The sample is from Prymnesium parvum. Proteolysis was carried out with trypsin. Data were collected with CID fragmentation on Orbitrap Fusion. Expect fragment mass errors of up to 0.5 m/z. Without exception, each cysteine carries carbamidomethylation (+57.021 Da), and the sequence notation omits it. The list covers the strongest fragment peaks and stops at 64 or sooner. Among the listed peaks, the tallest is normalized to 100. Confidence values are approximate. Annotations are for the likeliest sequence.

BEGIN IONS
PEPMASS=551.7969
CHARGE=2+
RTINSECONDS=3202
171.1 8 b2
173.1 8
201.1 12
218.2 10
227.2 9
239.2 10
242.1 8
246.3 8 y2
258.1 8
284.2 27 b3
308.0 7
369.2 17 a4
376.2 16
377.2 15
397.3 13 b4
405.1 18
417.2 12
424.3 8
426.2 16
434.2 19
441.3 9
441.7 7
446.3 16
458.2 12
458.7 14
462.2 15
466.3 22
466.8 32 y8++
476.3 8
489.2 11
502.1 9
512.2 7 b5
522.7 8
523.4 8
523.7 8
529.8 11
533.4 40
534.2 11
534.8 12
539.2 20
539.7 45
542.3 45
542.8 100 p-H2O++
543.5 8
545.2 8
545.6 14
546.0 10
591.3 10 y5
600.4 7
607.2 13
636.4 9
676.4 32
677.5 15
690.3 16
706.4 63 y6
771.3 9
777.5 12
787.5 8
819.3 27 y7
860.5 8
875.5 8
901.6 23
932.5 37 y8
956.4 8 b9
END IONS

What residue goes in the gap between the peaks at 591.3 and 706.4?
The step is 115.1; aspartate (D) has residue mass 115.0 and matches it.

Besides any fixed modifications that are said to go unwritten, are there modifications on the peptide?
The answer is no.

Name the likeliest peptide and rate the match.
VALIDCGQVK, 99%

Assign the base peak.
Peak m/z 542.8 -> p-H2O++: the whole peptide after loss of water.

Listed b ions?
b2, b3, b4, b5 and b9.